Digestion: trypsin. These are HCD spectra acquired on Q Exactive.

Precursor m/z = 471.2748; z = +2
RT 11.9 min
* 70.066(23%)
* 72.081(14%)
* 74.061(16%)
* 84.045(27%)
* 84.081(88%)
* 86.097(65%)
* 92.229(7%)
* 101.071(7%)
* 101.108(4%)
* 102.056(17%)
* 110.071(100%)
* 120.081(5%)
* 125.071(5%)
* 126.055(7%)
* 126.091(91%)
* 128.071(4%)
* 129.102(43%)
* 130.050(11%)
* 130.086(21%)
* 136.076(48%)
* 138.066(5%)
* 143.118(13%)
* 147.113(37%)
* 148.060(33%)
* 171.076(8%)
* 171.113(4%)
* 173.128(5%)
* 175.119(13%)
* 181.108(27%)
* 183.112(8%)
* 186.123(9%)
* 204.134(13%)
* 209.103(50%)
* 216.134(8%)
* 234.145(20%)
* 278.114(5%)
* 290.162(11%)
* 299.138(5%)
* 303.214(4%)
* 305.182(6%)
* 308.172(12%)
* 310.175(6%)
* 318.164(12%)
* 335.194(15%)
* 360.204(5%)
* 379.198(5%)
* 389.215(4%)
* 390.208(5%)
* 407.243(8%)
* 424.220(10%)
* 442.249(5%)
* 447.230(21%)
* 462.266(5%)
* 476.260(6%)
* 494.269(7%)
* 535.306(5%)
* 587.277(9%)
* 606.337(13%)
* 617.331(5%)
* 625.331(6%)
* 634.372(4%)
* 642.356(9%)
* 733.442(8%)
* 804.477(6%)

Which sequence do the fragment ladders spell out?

Neutral mass 940.535 Da (precursor m/z 471.2748, 2+).

y series, read from the C-terminus, beginning at water plus a proton (19.018):
y1 147.113: +128.095 = K
y2 234.145: +87.032 = S
y3 335.194: +101.049 = T
y5 535.306: +200.112 = possibly L/I + S, or T + V
y6 634.372: +99.066 = V
y7 733.442: +99.070 = V
y8 804.477: +71.035 = A
The whole peptide (MH+) lies 137.07 above the last y ion, matching H

b ions: N-terminus first, starting mass one proton (1.007):
b2 209.103: +208.096 = possibly A + H
b3 308.172: +99.069 = V
b4 407.243: +99.071 = V
b5 494.269: +87.026 = S

Between the cleavages of b 494.269 and y 335.194, by the precursor mass: 113.09 = L/I

Answer: the peptide is HAVVSITSK, with calculated mass 940.534 Da. Telling L from I takes more than these masses.

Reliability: 99%
Peak annotations: 72.081 is immonium V | 74.061 is immonium T | 84.081 is immonium K-NH3 | 86.097 is immonium L/I | 101.108 is immonium K | 110.071 is immonium H | 129.102 is y1-H2O | 130.086 is y1-NH3 | 143.118 is internal AV-CO | 147.113 is y1 | 171.113 is internal AV | 181.108 is a2 | 209.103 is b2 | 216.134 is y2-H2O | 234.145 is y2 | 290.162 is b3-H2O | 308.172 is b3 | 318.164 is y3-NH3 | 335.194 is y3 | 389.215 is b8-H2O++ | 407.243 is b4 | 462.266 is parent-H2O++ | 476.260 is b5-H2O | 494.269 is b5 | 535.306 is y5 | 634.372 is y6 | 733.442 is y7 | 804.477 is y8